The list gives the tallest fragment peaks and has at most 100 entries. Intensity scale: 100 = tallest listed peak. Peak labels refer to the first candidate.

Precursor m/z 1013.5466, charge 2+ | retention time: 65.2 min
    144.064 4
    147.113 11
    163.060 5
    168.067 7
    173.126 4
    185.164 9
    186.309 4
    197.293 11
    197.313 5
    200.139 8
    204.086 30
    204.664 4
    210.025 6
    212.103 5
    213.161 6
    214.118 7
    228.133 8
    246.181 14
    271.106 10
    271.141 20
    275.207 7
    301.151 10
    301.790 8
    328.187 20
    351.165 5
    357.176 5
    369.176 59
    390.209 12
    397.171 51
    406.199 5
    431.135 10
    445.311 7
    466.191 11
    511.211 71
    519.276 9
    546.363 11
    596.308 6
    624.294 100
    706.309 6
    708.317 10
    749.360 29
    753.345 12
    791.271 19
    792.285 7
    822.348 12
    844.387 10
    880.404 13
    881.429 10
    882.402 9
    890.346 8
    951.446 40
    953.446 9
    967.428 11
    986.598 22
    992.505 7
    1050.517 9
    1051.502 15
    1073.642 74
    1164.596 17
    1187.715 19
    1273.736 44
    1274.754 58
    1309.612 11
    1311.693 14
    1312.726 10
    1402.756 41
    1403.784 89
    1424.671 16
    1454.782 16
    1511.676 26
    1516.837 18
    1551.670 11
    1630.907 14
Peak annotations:
  147.113 y1 +K
  275.207 y2 +K
  445.311 y4 +AV
  546.363 y5 +T
  986.598 y9
  1073.642 y10 +S
  1273.736 y12 +SL
  397.171 b4
  511.211 b5 +N
  624.294 b6 +I
  753.345 b7 +E
  953.446 b9 +SL
  822.348 b8-H2O
  369.176 a4
  271.141 internal GVN
  357.176 internal NIE
Hits:
1. (-17.03)-QEGVNIESLSAQQLTAVKK	99%
Mods: cyclisation to pyroglutamate on the N-terminus
Formula: C87H148N24O31
Explained intensity: 39%
Cleavages seen: 10 of 18
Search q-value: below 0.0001
Protein: Prefoldin subunit 5 (SMACR_00487, A0A8S9A386)
Order not fixed by the main ion series: Q1-V4, S8-L9, A11-L14, A16-V17
Probably co-isolated: VLDM(+15.99)QDGSIVAMTETGDVK (2+, m/z 1012.98): b2 213.161, y2 246.181, b3 328.187, y5 519.276, y8 880.404, y9 951.446, y10 1050.517

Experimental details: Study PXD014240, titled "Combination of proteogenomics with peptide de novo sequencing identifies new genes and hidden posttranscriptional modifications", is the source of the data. Derived from Sordaria macrospora. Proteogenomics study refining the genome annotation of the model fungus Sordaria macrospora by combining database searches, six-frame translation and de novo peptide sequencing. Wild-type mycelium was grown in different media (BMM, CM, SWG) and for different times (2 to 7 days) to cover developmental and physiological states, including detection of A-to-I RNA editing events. Sample details: strain: R19027 (wild type); genotype: wild type; genome: PRJNA391581; material: mycelium; time: 7 days; medium: BMM liquid medium; method: trypsin digestion, pH 8. Enzyme: trypsin.